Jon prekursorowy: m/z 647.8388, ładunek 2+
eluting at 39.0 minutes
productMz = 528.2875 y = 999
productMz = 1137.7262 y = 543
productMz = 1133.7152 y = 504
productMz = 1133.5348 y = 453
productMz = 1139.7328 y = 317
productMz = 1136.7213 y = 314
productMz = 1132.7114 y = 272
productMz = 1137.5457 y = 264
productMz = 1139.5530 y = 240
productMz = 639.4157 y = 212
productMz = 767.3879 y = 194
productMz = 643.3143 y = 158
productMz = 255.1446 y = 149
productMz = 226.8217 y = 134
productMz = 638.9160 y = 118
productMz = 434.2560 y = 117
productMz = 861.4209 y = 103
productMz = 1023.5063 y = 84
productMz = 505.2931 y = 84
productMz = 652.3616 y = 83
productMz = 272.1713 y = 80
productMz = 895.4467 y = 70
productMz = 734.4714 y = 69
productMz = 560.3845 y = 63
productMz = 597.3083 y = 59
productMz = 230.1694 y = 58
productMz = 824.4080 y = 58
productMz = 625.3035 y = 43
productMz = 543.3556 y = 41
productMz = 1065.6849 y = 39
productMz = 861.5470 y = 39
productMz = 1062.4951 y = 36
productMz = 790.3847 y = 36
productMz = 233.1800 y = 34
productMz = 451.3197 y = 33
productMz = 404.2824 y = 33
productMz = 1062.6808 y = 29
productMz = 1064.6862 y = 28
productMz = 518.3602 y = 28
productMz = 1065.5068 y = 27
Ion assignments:
m/z 255.1446: y(2)-NH3
m/z 272.1713: y(2)
m/z 434.2560: b(1)
m/z 505.2931: b(2)
m/z 528.2875: y(5)
m/z 643.3143: y(6)
m/z 652.3616: b(3)
m/z 767.3879: b(4)
m/z 790.3847: y(7)
m/z 824.4080: b(5)
m/z 861.4209: y(8)
m/z 895.4467: b(6)
m/z 1023.5063: b(7)
Plausible peptides: {"[TMTpro]-EAFN[Deamidated]GAQPR": "99%"}
Modified residues: a TMTpro tag on the N-terminus and deamidation on N4; Monoisotopic mass: 1293.6638 Da; Precursor error: -0.6 ppm; Cleavages seen: 7 of 8; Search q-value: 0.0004; Taxon: Bdellovibrio bacteriovorus; Residues whose order the peaks leave open: P8-R9

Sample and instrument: Protein cleavage by trypsin. Mass spectrometer: Orbitrap Fusion Lumos.